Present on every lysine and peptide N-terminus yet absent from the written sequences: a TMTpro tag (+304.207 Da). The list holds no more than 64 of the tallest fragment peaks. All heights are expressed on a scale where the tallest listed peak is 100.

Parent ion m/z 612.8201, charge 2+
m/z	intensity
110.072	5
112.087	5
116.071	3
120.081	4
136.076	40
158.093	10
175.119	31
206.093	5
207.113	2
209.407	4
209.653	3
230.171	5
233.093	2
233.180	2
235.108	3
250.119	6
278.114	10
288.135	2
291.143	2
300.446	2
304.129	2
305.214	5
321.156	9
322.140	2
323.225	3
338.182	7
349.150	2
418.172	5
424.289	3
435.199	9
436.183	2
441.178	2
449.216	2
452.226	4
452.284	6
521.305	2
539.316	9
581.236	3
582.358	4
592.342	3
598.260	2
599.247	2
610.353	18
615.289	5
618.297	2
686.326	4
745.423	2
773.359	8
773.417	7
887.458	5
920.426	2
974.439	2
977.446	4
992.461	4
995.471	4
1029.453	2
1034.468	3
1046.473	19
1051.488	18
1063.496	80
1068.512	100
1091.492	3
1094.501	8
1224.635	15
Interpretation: FSAYNYR
Assignment confidence: very strong
Calculated mass: 1223.6260 Da | Share of listed intensity explained: 42% | Bonds covered: 6 of 6 | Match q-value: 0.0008 | Protein match: LYR motif-containing protein 4 (LYRM4, Q9HD34) | Species: Homo sapiens | Observed mass: 1223.626 Da
Peaks accounted for: imm R-NH3 (112.087), imm F (120.081), imm Y (136.076), y1-NH3+ (158.093), y1+ (175.119), internal SAY-H2O (304.129), whole tag (305.214), y2-NH3+ (321.156), internal SAY (322.140), y2+ (338.182), internal AYN (349.150), a1+ (424.289), y3-NH3+ (435.199), internal SAYN (436.183), internal YNY (441.178), y3+ (452.226), b1+ (452.284), b2-H2O+ (521.305), b2+ (539.316), a3+ (582.358), b3-H2O+ (592.342), y4-NH3+ (598.260), b3+ (610.353), y4+ (615.289), y5+ (686.326), a4+ (745.423), y6+ (773.359), b4+ (773.417), b5+ (887.458), parent+ (1224.635)

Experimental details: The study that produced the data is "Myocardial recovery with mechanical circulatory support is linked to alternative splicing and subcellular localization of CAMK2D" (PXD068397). The biological material was derived from Homo sapiens. Digestion was done with trypsin. Recorded on Q Exactive HF-X. Peaks come from MaxQuant's processed lists, in which most multiply charged fragments are given as 1+.